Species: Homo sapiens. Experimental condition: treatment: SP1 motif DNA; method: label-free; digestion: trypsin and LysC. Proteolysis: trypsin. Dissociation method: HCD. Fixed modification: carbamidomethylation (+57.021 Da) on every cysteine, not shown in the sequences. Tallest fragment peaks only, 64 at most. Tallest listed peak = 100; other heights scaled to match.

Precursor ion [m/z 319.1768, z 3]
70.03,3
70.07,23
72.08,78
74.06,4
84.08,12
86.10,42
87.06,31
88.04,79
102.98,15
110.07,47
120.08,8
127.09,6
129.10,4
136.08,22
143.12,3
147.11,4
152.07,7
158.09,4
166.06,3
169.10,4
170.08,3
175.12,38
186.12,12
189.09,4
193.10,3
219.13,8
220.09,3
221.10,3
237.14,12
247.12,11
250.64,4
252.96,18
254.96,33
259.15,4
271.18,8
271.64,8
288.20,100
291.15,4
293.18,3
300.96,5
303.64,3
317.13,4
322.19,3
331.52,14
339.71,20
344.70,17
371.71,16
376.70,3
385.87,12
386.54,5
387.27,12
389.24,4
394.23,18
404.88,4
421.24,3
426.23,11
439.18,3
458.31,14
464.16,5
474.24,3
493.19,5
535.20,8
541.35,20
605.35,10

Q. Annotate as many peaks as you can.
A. 175.12 y1 +R | 288.20 y2 +I | 387.27 y3 +V | 458.31 y4 +A | 605.35 y5 +M[Oxidation] | 371.71 y6 2+ +H | 421.24 y7 2+ +V | 158.09 y1-NH3 | 271.18 y2-NH3 | 541.35 y5-CH4SO | 339.71 y6-CH4SO 2+ | 389.24 y7-CH4SO 2+ | 87.06 a1 | 186.12 a2 | 237.14 internal-VH | 72.08 imm. V | 86.10 imm. L/I | 110.07 imm. H

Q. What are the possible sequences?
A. NVHM[Oxidation]AVIR (0.99)

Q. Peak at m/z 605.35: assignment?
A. The peak at m/z 605.35 is the ion y5, which here means the last 5 residues (MAVIR), charge 1+.